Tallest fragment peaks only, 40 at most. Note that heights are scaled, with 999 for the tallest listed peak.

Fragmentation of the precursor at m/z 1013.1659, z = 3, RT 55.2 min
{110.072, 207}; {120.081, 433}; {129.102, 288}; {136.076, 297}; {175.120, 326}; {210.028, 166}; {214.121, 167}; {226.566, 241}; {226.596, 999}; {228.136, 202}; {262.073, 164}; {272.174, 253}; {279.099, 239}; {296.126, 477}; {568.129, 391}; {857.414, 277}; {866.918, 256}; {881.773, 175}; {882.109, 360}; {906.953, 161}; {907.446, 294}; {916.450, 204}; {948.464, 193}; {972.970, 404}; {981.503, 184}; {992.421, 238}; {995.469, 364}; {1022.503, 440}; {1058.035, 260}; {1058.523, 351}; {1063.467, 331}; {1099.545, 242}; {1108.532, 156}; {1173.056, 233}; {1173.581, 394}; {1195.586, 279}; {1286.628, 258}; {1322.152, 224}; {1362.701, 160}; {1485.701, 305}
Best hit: RSAEYM(ox)THAPLGSLNSVGGVATEINAVNY (85%)
Monoisotopic mass: 3036.4611 Da
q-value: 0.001
Precursor neutral mass: 3036.476 Da
Peaks accounted for: 296.13 y2, 992.42 b8, 1063.47 b9, 972.97 b19^2, 1022.50 b20^2, 1058.04 b21^2, 1108.53 b22^2, 1173.06 b23^2, 1286.63 b25^2, 1322.15 b26^2, 279.10 y2-NH3, 857.41 b16-H2O^2, 906.95 b17-H2O^2, 907.45 b17-NH3^2, 1099.55 b22-H2O^2, 1362.70 b27-H2O^2, 214.12 internal VN, 228.14 internal LN, 110.07 imm(H), 136.08 imm(Y)

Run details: Biological source: Arabidopsis thaliana. The sample: strain: Col-0; genotype: wild type; treatment: 15N metabolic labelling. The protease used was trypsin. For these measurements the instrument was Orbitrap Exploris 240 and fragmentation was done by HCD.